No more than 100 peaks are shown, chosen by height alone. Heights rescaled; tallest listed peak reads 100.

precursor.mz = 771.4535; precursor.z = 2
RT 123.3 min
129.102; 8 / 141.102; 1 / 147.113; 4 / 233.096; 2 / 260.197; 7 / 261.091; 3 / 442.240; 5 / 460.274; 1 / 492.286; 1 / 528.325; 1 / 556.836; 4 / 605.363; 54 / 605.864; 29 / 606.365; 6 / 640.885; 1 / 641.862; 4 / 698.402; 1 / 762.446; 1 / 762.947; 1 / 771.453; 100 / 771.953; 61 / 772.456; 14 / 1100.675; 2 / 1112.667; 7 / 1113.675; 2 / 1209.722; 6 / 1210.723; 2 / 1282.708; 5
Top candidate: RGIDKATAAVVAELK - 0.90
Molecular formula: C67H120N20O21
Calculated mass: 1540.8937 Da
Cleavages seen: 5 of 14
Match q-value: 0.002
Protein: Chaperonin GroEL (groEL, Q88N55)
Measured neutral mass: 1540.892 Da
Stretches of unproven order: R1-D4, K5-V10, A12-E13
Ion assignments:
771.453 parent^2
771.953 parent^2 13C
772.456 parent^2 13C2
129.102 y1-H2O
260.197 y2
442.240 b4
1282.708 b13
641.862 b13^2
147.113 y1
1100.675 y11
762.947 parent-NH3^2
460.274 y4
698.402 b14^2
762.446 parent-H2O^2
492.286 b10^2

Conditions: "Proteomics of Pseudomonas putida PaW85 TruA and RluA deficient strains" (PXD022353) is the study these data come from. The sample derives from Pseudomonas putida KT2440. Experimental condition: strain: PaW85 (KT2440 isogenic); material: whole cells; genotype: truA deletion; medium: M9 glucose + casamino acids; time: mid-log phase. Peptides were produced with trypsin as the protease. The experiment used LTQ Orbitrap XL as its mass spectrometer.